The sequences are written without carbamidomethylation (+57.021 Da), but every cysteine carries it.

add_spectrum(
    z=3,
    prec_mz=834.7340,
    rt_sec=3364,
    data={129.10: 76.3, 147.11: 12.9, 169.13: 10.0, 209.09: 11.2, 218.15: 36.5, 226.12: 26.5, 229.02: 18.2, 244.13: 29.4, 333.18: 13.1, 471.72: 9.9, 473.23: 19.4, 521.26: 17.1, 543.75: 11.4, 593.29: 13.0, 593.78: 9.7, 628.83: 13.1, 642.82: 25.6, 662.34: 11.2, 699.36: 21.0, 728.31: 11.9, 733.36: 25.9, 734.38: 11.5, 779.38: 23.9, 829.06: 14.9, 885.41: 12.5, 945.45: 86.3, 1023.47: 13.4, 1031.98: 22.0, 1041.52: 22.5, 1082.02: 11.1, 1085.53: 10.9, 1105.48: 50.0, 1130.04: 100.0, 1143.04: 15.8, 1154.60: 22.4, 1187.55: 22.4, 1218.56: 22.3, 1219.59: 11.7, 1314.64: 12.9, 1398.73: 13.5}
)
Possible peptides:
  KDPVQCSRDVVICPDASLEDAK (99%)
PTMs: only the fixed ones
Mass error: -3.5 ppm
Intensity explained: 78%
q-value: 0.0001
Neutral mass: 2501.180 Da
Order not shown by the fragments: P3-V4, Q5-D9, P14-D15, S17-E19
Peak identities: y(20)^2+ at 1130.04; y(9) at 945.45; y(1)-H2O at 129.10; y(10) at 1105.48; y(2) at 218.15; b(2) at 244.13; b(2)-H2O at 226.12; y(7) at 733.36; b(11)^2+ at 642.82; b(13)^2+ at 779.38; y(21)^2+ at 1187.55; y(11) at 1218.56; y(18)^2+ at 1031.98; b(12)^2+ at 699.36; y(9)^2+ at 473.23; b(20)^2+ at 1143.04; precursor-NH3^3+ at 829.06; y(18)-NH3^2+ at 1023.47; y(3) at 333.18; b(10)^2+ at 593.29; y(1) at 147.11; b(15)^2+ at 885.41; b(9)^2+ at 543.75; y(6) at 662.34; b(19)^2+ at 1085.53

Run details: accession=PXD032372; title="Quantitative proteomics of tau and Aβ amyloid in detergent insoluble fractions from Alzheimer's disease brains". Material from Homo sapiens was analysed. Sample details: material: frontal cortex; clinical group: Alzheimer's disease. Digestion was done with Lys-N. Acquisition details: instrument Orbitrap Eclipse, fragmentation HCD.